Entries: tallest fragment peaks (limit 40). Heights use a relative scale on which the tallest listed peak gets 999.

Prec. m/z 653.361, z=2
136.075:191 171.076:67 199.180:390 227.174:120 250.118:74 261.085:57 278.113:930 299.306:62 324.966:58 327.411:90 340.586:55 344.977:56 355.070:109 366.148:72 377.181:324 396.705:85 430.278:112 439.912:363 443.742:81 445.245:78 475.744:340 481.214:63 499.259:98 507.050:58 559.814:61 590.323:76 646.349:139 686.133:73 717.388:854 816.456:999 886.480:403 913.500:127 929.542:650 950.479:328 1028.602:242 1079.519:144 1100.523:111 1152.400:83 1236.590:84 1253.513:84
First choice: YNVLVATDVVGR
Reliability: almost certain, 99%
Mods: none; Formula: C58H96N16O18; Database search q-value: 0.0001
Fragment assignments: imm. Y at 136.075; a2 at 250.118; b2-NH3 at 261.085; b2 at 278.113; b3 at 377.181; y4 at 430.278; y6 at 646.349; y7 at 717.388; y8 at 816.456; y9 at 929.542; y10 at 1028.602

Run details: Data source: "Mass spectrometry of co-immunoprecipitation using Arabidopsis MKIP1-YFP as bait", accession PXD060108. Sample organism: Arabidopsis thaliana. Recorded for this sample: strain: Col-0; extract: anti-YFP co-immunoprecipitate. The proteins were cleaved with trypsin. Spectra were acquired on Q Exactive. Note that fragments of known charge are reported as if singly charged.